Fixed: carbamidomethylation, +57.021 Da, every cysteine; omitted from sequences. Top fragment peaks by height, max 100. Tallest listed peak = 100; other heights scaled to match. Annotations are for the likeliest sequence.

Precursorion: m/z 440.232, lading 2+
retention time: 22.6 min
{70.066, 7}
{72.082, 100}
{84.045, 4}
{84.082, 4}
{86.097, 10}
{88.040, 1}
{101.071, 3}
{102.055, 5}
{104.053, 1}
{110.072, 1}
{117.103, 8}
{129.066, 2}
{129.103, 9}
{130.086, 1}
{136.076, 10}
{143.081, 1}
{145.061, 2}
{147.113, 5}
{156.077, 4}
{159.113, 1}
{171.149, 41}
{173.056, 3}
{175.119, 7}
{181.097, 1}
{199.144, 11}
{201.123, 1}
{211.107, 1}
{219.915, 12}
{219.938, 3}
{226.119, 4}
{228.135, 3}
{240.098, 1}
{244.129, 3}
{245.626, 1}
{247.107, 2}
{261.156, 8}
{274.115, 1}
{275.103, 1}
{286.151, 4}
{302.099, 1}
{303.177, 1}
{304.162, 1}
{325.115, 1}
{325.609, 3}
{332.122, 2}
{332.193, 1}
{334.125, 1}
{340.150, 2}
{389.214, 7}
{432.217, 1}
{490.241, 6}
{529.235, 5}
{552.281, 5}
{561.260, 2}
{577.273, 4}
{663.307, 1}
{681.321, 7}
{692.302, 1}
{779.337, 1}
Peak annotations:
72.082	V immonium
84.045	E-H2O immonium
84.082	K-NH3 immonium
101.071	int GA-CO
102.055	E immonium
129.066	int GA
129.103	y1-H2O
130.086	y1-NH3
136.076	Y immonium
147.113	y1
171.149	a2
199.144	b2
244.129	y2-NH3
261.156	y2
332.193	y3
389.214	y4
552.281	y5
663.307	y6-H2O
681.321	y6
Best match: VVEYGANK [near certain]
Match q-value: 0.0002
Protein match: RH40749p (Cpr97Ea, Q6NR62)

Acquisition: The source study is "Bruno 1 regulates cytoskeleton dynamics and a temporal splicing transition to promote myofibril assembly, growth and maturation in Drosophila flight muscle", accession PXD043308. The origin of the sample is Drosophila melanogaster. Experimental condition: material: flight muscle. Digestion was done with trypsin. These are HCD spectra acquired on Q Exactive HF.